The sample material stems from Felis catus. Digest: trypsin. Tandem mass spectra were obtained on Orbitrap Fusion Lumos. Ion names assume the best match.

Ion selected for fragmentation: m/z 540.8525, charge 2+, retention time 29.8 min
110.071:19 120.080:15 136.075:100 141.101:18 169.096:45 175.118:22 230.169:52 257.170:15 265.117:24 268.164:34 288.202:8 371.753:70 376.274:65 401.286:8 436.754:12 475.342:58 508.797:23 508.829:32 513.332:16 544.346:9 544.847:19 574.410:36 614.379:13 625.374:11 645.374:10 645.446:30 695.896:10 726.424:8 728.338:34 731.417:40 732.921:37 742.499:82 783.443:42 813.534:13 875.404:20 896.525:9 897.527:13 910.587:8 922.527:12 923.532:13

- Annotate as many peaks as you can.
  376.274 y1+ +K(tmt)
475.342 y2+ +V
574.410 y3+ +V
645.446 y4+ +A
742.499 y5+ +P
371.753 y5++
813.534 y6+ +A
910.587 y7+ +P
268.164 b3+ +VAP
230.169 whole tag

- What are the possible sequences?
  VAPAPAVVK(tmt), firm

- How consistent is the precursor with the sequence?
  We calculate m/z 540.8526, so the error is -0.1 ppm.

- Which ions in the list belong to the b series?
  b3.

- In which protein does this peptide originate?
  60S ribosomal protein L7a (RPL7A, A0ABI7VU21), residues 34 to 42.